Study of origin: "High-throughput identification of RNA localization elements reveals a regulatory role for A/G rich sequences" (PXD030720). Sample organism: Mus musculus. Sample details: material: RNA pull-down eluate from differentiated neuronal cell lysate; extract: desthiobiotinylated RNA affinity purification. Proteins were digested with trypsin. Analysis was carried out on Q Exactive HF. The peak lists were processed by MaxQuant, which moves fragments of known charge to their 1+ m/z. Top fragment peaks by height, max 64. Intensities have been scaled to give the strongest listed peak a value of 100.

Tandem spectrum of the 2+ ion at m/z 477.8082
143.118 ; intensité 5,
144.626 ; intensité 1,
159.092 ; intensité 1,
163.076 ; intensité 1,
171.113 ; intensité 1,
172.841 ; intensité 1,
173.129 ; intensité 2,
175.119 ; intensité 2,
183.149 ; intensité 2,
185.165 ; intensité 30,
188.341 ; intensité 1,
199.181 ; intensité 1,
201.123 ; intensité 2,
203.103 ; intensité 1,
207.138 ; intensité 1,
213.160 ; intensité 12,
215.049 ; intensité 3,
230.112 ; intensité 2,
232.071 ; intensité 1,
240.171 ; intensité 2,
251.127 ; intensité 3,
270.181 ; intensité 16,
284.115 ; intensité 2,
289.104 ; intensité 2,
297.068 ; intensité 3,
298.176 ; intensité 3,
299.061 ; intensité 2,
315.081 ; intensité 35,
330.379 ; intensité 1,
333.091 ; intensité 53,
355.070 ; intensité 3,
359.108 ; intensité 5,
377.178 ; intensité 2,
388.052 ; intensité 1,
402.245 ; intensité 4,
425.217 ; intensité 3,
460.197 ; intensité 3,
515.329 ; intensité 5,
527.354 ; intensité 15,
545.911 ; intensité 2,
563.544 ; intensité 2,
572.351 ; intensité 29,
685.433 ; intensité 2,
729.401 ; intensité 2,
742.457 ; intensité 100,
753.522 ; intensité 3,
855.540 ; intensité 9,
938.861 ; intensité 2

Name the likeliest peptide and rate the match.
VLGLGLGGLR [99%]

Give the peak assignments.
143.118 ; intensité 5 int LG-CO,
144.626 ; intensité 1 unknown,
159.092 ; intensité 1 unknown,
163.076 ; intensité 1 unknown,
171.113 ; intensité 1 int LG,
172.841 ; intensité 1 unknown,
173.129 ; intensité 2 unknown,
175.119 ; intensité 2 y1,
183.149 ; intensité 2 unknown,
185.165 ; intensité 30 a2,
188.341 ; intensité 1 unknown,
199.181 ; intensité 1 unknown,
201.123 ; intensité 2 unknown,
203.103 ; intensité 1 unknown,
207.138 ; intensité 1 unknown,
213.160 ; intensité 12 b2,
215.049 ; intensité 3 unknown,
230.112 ; intensité 2 unknown,
232.071 ; intensité 1 unknown,
240.171 ; intensité 2 unknown,
251.127 ; intensité 3 unknown,
270.181 ; intensité 16 b3,
284.115 ; intensité 2 unknown,
289.104 ; intensité 2 unknown,
297.068 ; intensité 3 unknown,
298.176 ; intensité 3 unknown,
299.061 ; intensité 2 unknown,
315.081 ; intensité 35 unknown,
330.379 ; intensité 1 unknown,
333.091 ; intensité 53 unknown,
355.070 ; intensité 3 unknown,
359.108 ; intensité 5 unknown,
377.178 ; intensité 2 unknown,
388.052 ; intensité 1 unknown,
402.245 ; intensité 4 y4,
425.217 ; intensité 3 unknown,
460.197 ; intensité 3 unknown,
515.329 ; intensité 5 y5,
527.354 ; intensité 15 unknown,
545.911 ; intensité 2 unknown,
563.544 ; intensité 2 unknown,
572.351 ; intensité 29 y6,
685.433 ; intensité 2 y7,
729.401 ; intensité 2 unknown,
742.457 ; intensité 100 y8,
753.522 ; intensité 3 unknown,
855.540 ; intensité 9 y9,
938.861 ; intensité 2 unknown

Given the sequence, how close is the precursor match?
We calculate m/z 477.8084, so the error is -0.4 ppm.

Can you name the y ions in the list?
y1, y4, y5, y6, y7, y8 and y9.

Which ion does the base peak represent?
The peak at m/z 742.457 belongs to y8, i.e. the last 8 residues (GLGLGGLR), charge 1+.